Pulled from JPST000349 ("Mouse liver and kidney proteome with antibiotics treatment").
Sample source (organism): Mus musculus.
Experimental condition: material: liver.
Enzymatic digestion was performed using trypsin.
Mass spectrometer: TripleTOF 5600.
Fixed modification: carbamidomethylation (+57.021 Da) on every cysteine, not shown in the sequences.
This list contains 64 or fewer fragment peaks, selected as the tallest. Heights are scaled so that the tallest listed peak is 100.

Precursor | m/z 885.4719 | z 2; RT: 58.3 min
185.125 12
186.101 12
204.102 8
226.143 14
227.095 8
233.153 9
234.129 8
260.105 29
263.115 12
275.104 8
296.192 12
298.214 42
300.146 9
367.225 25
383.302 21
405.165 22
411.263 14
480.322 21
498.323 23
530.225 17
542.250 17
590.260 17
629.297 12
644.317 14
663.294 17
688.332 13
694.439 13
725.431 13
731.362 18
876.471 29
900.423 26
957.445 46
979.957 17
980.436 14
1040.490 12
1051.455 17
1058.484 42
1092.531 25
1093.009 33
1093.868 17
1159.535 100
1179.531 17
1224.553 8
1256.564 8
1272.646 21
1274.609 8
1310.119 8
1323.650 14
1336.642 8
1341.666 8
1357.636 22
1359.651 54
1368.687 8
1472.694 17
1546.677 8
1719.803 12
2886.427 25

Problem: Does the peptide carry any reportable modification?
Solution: Modifications to report: none.

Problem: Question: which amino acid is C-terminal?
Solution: K, lysine.

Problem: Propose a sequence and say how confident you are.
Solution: LALLSLTTGGTAEMYTK
How sure: 0.99

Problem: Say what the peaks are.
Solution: b2 185.125, b3 298.214, b5-H2O 480.322, b5 498.323, b7-H2O 694.439, parent-H2O 2+ 876.471, y8 900.423, y9 957.445, y10-H2O 1040.490, y10 1058.484, y11 1159.535, y13 1359.651

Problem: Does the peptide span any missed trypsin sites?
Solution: Zero missed sites.

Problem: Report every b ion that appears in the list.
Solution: b2, b3 and b5.

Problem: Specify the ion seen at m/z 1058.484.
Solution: m/z 1058.484 = y10; the last 10 residues (TGGTAEMYTK), charge 1+.

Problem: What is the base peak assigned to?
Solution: Ion: y11. m/z: 1159.535. Corresponds to the last 11 residues (TTGGTAEMYTK), charge 1+.